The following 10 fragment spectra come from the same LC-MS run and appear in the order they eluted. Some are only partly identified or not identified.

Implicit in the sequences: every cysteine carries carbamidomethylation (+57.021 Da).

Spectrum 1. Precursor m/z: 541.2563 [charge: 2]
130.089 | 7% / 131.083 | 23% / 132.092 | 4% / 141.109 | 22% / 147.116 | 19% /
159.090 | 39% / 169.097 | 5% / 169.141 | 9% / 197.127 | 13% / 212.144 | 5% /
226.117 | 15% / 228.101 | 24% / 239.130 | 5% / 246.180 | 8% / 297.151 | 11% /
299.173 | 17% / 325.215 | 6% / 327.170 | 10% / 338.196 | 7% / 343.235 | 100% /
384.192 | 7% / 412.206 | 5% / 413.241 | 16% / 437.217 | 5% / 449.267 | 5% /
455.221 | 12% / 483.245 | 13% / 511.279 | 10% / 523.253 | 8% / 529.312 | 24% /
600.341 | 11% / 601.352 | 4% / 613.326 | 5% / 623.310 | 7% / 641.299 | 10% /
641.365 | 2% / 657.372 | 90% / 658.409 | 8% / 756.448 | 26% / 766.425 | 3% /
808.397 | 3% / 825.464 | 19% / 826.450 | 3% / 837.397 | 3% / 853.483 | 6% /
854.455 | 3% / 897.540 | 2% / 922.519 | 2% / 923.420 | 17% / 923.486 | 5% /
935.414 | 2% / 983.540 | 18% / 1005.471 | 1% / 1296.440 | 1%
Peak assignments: 246.180 = y2+ +VK, 343.235 = y3+ +P, 529.312 = y4+ +W, 600.341 = y5+ +A, 657.372 = y6+ +G, 756.448 = y7+ +V, 935.414 = b9+, 130.089 = y1-NH3+, 825.464 = y8-H3PO4+, 413.241 = y8-H3PO4++, 228.101 = b3-H3PO4+, 327.170 = b4-H3PO4+, 384.192 = b5-H3PO4+, 455.221 = b6-H3PO4+, 641.299 = b7-H3PO4+, 131.083 = a2+, 197.127 = internal PV, 159.090 = Imm-W
Candidate sequences:
#1 SAS[Phospho]VGAWPVK, 0.90
#2 S[Phospho]ASVGAWPVK, 0.10
These differ only in where the modification sits.
Explained intensity: 63%; Bond coverage: 7 of 9; Stretches of unproven order: S1-S3

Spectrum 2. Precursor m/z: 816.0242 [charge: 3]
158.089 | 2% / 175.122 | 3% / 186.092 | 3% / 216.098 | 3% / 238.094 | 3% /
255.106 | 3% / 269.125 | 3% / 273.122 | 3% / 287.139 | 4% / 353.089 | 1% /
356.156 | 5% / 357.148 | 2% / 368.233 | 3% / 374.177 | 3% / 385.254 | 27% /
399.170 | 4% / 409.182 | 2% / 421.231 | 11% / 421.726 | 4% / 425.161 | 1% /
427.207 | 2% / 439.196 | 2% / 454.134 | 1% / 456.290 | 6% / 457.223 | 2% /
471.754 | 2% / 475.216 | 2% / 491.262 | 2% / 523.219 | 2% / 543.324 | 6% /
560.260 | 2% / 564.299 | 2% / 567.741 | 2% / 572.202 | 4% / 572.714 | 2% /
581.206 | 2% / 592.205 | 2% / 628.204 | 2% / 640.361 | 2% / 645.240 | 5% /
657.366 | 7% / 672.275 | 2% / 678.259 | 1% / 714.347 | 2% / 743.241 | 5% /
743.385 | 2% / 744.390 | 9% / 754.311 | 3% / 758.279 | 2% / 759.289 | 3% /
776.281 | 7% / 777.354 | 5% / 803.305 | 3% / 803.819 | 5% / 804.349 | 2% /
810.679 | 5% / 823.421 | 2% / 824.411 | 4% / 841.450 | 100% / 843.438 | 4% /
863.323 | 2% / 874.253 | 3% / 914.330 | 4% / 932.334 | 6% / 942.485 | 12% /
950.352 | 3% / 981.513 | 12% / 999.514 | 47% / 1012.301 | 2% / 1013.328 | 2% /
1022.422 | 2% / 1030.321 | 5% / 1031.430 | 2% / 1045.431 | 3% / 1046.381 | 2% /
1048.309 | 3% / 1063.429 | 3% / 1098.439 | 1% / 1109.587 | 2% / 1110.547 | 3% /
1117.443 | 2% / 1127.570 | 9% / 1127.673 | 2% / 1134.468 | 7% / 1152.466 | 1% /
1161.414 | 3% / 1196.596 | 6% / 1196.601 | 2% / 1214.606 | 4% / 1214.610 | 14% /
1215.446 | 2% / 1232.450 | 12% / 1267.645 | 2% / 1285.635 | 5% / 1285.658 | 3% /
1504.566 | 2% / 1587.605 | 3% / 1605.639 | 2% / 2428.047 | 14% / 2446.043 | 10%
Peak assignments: 175.122 = y1+ +R, 385.254 = y3+ +PL, 456.290 = y4+ +A, 543.324 = y5+ +S, 657.366 = y6+ +N, 744.390 = y7+ +S, 841.450 = y8+ +P, 421.231 = y8++, 942.485 = y9+ +T, 471.754 = y9++, 999.514 = y10+ +G, 1127.570 = y11+ +Q, 564.299 = y11++, 1214.610 = y12+ +S, 1285.658 = y13+ +A, 743.385 = y15++ +SL, 353.089 = b3+ +NAS[Phospho], 454.134 = b4+ +T, 628.204 = b6+ +SS, 874.253 = b8+ +DM, 1048.309 = b10+ +SS, 1161.414 = b11+ +L, 1232.450 = b12+ +A, 1504.566 = b15+ +SQG, 1605.639 = b16+ +T, 368.233 = y3-NH3+, 824.411 = y8-NH3+, 981.513 = y10-H2O+, 491.262 = y10-H2O++, 1109.587 = y11-H2O+, 1110.547 = y11-NH3+, 1196.601 = y12-H2O+, 1267.645 = y13-H2O+, 255.106 = b3-H3PO4+, 356.156 = b4-H3PO4+, 645.240 = b7-H3PO4+, 776.281 = b8-H3PO4+, 863.323 = b9-H3PO4+, 950.352 = b10-H3PO4+, 1030.321 = b10-H2O+, 1063.429 = b11-H3PO4+, 1134.468 = b12-H3PO4+, 1215.446 = b12-NH3+, 1587.605 = b16-H2O+, 158.089 = a2+, 2446.043 = parent+, 216.098 = internal SQ
Candidate sequences:
#1 NAS[Phospho]TSSDMSSLASQGTPSNSAPLR, 0.50
#2 NAST[Phospho]SSDMSSLASQGTPSNSAPLR, 0.35
#3 NASTSS[Phospho]DMSSLASQGTPSNSAPLR, 0.10
#4 NASTS[Phospho]SDMSSLASQGTPSNSAPLR, 0.05
These differ only in where the modification sits.

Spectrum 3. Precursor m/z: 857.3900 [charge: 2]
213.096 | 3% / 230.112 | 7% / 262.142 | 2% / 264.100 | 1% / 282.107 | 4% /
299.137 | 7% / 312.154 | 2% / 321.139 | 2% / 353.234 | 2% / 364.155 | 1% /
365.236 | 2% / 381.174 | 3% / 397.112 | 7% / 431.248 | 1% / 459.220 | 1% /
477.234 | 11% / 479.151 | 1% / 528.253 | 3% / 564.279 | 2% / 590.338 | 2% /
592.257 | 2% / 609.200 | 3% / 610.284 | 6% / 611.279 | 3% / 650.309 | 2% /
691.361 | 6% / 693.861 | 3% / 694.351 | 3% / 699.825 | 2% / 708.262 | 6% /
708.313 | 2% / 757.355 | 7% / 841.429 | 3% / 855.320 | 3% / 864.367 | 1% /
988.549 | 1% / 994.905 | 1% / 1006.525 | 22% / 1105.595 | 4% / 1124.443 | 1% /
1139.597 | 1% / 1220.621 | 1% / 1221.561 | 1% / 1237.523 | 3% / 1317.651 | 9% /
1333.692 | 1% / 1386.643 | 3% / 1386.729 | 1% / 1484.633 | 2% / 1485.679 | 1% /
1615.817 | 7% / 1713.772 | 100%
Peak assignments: 262.142 = y2+ +DK, 477.234 = y4+ +SQ, 691.361 = y6+ +TI, 1006.525 = y9+ +FPA, 1105.595 = y10+ +V, 1220.621 = y11+ +D, 1317.651 = y12+ +P, 230.112 = b2+ +TQ, 397.112 = b3+ +S[Phospho], 609.200 = b5+ +PD, 708.262 = b6+ +V, 855.320 = b7+ +F, 459.220 = y4-H2O+, 841.429 = y8-H2O+, 693.861 = y13-H3PO4++, 299.137 = b3-H3PO4+, 610.284 = b6-H3PO4+, 757.355 = b7-H3PO4+, 1713.772 = parent+, 312.154 = internal PDV
Candidate sequences:
#1 TQS[Phospho]PDVFPATISQDK, 0.99
Explained intensity: 76%; Bond coverage: 9 of 14; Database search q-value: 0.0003; Stretches of unproven order: T1-Q2, P8-A9, T10-I11, S12-Q13, D14-K15

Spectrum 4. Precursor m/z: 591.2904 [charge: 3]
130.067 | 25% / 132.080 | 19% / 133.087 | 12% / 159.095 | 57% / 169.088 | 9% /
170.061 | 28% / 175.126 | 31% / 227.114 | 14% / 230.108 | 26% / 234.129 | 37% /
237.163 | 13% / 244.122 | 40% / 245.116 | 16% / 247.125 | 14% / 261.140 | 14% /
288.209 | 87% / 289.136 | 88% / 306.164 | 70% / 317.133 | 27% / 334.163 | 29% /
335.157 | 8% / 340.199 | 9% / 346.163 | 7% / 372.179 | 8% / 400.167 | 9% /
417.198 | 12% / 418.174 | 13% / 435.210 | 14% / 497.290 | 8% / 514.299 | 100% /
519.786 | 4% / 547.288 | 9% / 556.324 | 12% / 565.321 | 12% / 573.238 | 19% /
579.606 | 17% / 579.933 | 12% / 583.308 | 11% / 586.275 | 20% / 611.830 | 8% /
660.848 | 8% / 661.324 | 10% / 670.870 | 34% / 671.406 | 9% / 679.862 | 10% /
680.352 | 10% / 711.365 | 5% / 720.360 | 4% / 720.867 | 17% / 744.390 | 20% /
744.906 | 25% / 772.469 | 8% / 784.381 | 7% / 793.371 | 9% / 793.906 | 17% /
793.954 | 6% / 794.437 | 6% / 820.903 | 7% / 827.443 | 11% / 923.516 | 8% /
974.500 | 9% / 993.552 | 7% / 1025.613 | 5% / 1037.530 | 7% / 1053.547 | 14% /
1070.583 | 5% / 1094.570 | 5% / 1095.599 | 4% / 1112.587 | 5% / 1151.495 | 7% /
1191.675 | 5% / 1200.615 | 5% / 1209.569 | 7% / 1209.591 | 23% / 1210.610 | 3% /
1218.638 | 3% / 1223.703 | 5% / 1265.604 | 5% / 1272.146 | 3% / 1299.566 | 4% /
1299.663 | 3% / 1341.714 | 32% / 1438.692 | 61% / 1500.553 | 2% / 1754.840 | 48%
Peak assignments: 288.209 = y2+ +IR, 514.299 = y4+ +PE, 1037.530 = y8+, 1209.591 = y10+ +TA, 1438.692 = y12+ +TQ, 334.163 = b2+ +WF, 435.210 = b3+ +T, 583.308 = y5-H3PO4+, 556.324 = y10-H3PO4++, 670.870 = y12-H3PO4++, 744.390 = y13-H3PO4++, 784.381 = y13-H2O++, 417.198 = b3-H2O+, 306.164 = a2+, 159.095 = Imm-W
Candidate sequences:
#1 WFTQTASLRS[Phospho]PEIR, 0.85
#2 WFTQTAS[Phospho]LRSPEIR, 0.10
These differ only in where the modification sits.
Explained intensity: 37%; Bond coverage: 6 of 13; Stretches of unproven order: W1-F2, T5-A6, S7-S10, P11-E12, I13-R14

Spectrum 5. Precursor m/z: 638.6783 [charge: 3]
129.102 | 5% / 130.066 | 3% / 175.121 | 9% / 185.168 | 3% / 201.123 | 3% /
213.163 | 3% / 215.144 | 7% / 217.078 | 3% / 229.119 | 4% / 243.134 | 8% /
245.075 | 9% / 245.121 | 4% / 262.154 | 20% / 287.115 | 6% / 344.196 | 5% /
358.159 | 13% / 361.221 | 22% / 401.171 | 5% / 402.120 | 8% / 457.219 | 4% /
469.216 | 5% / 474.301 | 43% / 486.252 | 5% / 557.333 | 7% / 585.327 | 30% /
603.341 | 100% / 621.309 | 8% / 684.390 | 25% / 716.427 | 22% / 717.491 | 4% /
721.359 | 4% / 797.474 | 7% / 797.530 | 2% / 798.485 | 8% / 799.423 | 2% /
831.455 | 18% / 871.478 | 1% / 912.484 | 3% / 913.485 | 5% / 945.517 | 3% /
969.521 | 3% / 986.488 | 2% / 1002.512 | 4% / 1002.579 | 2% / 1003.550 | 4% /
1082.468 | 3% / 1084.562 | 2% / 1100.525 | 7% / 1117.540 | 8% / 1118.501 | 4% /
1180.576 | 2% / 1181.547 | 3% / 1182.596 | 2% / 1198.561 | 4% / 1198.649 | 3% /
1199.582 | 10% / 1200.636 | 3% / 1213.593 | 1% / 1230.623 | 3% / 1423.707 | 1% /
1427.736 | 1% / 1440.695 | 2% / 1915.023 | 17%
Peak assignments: 175.121 = y1+ +R, 262.154 = y2+ +S, 361.221 = y3+ +V, 474.301 = y4+ +L, 603.341 = y5+ +E, 716.427 = y6+ +I, 831.455 = y7+ +D, 945.517 = y8+ +N, 1002.512 = y9+ +G, 1117.540 = y10+ +D, 1230.623 = y11+ +L, 585.327 = b5+, 684.390 = b6+ +V, 797.474 = b7+ +L, 969.521 = b9+ +DG, 1440.695 = b13+, 245.121 = y2-NH3+, 344.196 = y3-NH3+, 1100.525 = y10-NH3+, 1213.593 = y11-NH3+, 1180.576 = b11-H2O+, 1181.547 = b11-NH3+, 1423.707 = b13-NH3+, 201.123 = internal LD-CO, 229.119 = internal LD, 243.134 = internal EL, 245.075 = internal DE, 358.159 = internal DEL, 486.252 = internal KDEL
Candidate sequences:
#1 VKDELVLDGNDIELVSR, 0.95
Explained intensity: 71%; Bond coverage: 12 of 16; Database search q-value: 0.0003; Stretches of unproven order: V1-L5

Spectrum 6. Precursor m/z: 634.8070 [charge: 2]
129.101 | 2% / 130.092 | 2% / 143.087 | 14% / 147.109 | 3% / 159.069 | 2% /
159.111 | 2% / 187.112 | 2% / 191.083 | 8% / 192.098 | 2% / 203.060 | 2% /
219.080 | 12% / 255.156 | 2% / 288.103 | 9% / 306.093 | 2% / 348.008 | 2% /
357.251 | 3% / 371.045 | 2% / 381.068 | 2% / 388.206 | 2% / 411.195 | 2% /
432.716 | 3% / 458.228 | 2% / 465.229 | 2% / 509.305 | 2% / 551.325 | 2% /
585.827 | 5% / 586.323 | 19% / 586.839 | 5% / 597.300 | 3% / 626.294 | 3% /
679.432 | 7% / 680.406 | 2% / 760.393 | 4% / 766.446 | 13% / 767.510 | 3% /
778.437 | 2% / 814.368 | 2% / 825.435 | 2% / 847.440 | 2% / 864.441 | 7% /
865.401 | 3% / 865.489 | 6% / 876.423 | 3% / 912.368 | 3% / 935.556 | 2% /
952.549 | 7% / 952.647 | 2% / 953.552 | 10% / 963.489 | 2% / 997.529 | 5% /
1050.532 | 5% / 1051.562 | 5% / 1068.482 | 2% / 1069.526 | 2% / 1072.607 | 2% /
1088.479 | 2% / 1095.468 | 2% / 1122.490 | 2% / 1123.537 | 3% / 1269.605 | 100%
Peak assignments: 357.251 = y3+ +PIK, 864.441 = y7+, 432.716 = y7++, 963.489 = y8+ +V, 1050.532 = y9+ +S, 219.080 = b2+ +SM, 912.368 = b8+, 1122.490 = b10+ +PI, 129.101 = y1-H2O+, 679.432 = y6-H2O+, 680.406 = y6-NH3+, 766.446 = y7-H3PO4+, 952.549 = y9-H3PO4+, 288.103 = b3-H2O+, 191.083 = a2+, 585.827 = parent-H3PO4++, 626.294 = parent-NH3++
Candidate sequences:
#1 SMSVS[Phospho]PRSPIK, 0.50
#2 SMSVSPRS[Phospho]PIK, 0.50
These differ only in where the modification sits.

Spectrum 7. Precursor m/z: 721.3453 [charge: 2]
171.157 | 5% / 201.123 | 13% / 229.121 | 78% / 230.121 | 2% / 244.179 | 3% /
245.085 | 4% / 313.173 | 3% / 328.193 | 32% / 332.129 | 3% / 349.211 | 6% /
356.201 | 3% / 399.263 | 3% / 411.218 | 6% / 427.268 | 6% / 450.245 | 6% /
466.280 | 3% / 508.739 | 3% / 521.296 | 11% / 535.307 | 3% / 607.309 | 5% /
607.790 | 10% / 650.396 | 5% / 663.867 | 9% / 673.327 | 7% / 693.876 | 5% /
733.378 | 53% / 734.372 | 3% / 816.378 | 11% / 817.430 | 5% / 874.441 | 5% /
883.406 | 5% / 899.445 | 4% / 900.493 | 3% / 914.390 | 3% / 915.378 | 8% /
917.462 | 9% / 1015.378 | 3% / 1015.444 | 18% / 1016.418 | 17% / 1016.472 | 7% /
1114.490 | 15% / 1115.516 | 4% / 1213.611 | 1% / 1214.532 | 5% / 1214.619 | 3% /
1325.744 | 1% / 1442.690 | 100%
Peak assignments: 349.211 = y3+ +TTK, 521.296 = y5+ +AT, 733.378 = y7+ +PD, 914.390 = y8+ +T[Phospho], 1015.444 = y9+ +T, 229.121 = b2+ +VE, 328.193 = b3+ +V, 917.462 = y9-H3PO4+, 201.123 = a2+
Candidate sequences:
#1 VEVVTT[Phospho]PDATTTK, 0.90
#2 VEVVT[Phospho]TPDATTTK, 0.10
These differ only in where the modification sits.
Explained intensity: 43%; Bond coverage: 7 of 12; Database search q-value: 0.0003; Stretches of unproven order: V1-E2, P7-D8, A9-T10, T11-K13

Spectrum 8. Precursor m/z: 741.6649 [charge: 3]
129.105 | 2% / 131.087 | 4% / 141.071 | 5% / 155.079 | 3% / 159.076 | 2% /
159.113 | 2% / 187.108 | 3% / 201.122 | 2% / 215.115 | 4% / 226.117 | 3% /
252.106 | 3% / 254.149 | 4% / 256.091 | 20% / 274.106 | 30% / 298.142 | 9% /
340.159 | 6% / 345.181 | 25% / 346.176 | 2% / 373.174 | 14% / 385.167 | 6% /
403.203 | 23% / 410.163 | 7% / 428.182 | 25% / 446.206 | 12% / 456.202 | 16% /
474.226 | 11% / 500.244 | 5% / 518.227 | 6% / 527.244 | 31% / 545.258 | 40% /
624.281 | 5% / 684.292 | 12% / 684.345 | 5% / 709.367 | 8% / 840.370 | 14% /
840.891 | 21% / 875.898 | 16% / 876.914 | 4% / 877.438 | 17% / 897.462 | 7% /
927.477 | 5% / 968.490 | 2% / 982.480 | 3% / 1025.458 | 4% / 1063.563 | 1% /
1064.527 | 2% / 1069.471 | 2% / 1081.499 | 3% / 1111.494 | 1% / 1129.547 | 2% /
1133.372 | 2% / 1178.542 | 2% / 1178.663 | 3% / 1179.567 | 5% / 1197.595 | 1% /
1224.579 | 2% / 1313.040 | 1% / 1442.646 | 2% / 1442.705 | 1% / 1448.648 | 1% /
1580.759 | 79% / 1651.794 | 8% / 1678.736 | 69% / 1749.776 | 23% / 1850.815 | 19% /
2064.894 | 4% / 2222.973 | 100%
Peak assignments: 403.203 = y5+, 518.227 = y6+ +D, 1678.736 = y19+, 1749.776 = y20+ +A, 1850.815 = y21+ +T, 2064.894 = y23+ +DV, 159.076 = b2+ +AS, 274.106 = b3+ +D, 373.174 = b4+ +V, 474.226 = b5+ +T, 545.258 = b6+ +A, 215.115 = y2-NH3+, 684.292 = y8-H3PO4+, 1580.759 = y19-H3PO4+, 1651.794 = y20-H3PO4+, 876.914 = y21-H3PO4++, 256.091 = b3-H2O+, 456.202 = b5-H2O+, 527.244 = b6-H2O+, 345.181 = a4+, 2222.973 = parent+, 201.122 = internal VT
Candidate sequences:
#1 ASDVTAPGGGALSGGSRPS[Phospho]DGGGGR, 0.35
#2 ASDVTAPGGGALSGGS[Phospho]RPSDGGGGR, 0.30
#3 ASDVTAPGGGALS[Phospho]GGSRPSDGGGGR, 0.20
These differ only in where the modification sits.

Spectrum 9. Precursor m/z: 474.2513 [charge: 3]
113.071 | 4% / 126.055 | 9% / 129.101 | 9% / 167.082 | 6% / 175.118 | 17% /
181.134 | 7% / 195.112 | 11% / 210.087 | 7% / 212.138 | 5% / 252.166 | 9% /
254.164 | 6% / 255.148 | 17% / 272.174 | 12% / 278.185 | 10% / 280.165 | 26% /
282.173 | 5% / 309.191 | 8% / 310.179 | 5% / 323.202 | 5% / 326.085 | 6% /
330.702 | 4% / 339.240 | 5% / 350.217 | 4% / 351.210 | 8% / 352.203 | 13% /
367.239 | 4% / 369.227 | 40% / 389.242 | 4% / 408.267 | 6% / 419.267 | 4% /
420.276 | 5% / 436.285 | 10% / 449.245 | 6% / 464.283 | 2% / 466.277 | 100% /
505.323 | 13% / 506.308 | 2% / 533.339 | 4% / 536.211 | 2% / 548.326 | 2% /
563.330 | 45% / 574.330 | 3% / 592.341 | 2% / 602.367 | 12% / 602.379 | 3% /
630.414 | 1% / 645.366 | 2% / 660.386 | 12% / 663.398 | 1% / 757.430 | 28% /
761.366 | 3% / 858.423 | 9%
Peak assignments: 175.118 = y1+ +R, 272.174 = y2+ +P, 369.227 = y3+ +P, 466.277 = y4+ +P, 563.330 = y5+ +P, 282.173 = y5++, 660.386 = y6+ +P, 757.430 = y7+ +P, 548.326 = y10++ +PLK, 536.211 = b5+, 761.366 = b7+ +KP, 858.423 = b8+ +P, 255.148 = y2-NH3+, 352.203 = y3-NH3+, 449.245 = y4-NH3+, 195.112 = internal PP, 339.240 = internal PLK
Candidate sequences:
#1 ASS[Phospho]PLKPPPPPPR, 0.70
#2 AS[Phospho]SPLKPPPPPPR, 0.30
These differ only in where the modification sits.

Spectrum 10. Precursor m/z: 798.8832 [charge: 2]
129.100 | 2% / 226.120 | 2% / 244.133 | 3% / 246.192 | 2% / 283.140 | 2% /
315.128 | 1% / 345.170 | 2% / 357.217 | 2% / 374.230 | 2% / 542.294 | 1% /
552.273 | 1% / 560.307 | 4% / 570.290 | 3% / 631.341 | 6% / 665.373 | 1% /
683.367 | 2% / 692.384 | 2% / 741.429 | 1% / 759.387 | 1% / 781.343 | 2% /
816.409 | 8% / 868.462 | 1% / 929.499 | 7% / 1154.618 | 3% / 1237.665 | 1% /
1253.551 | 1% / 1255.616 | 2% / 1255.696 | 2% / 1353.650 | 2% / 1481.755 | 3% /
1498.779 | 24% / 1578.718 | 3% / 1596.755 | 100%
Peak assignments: 560.307 = y5+, 631.341 = y6+ +A, 759.387 = y7+ +Q, 816.409 = y8+ +G, 929.499 = y9+ +L, 1353.650 = y13+, 1481.755 = y14+ +K, 244.133 = b2+ +DK, 345.170 = b3+ +T, 781.343 = b7+, 129.100 = y1-H2O+, 357.217 = y3-NH3+, 542.294 = y5-H2O+, 1154.618 = y12-H3PO4+, 692.384 = y14-H3PO4++, 226.120 = b2-H2O+, 570.290 = b6-H3PO4+, 683.367 = b7-H3PO4+, 868.462 = b9-H3PO4+, 1596.755 = parent+, 315.128 = internal GEQ
Candidate sequences:
#1 DKTGS[Phospho]VLGQAGEQVK, 0.95
Explained intensity: 78%; Bond coverage: 8 of 14; Stretches of unproven order: G4-V6, G11-K15

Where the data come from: The study asks how abscisic acid signalling through protein phosphorylation changes during after-ripening, when barley seed dormancy is lost. Phosphoproteomes of embryos from barley grains were compared. Sample details: organism: Hordeum vulgare; material: seed embryo; extract: phosphopeptide enrichment (HAMMOC). The digest was prepared with trypsin. Note that the instrument was TripleTOF 5600.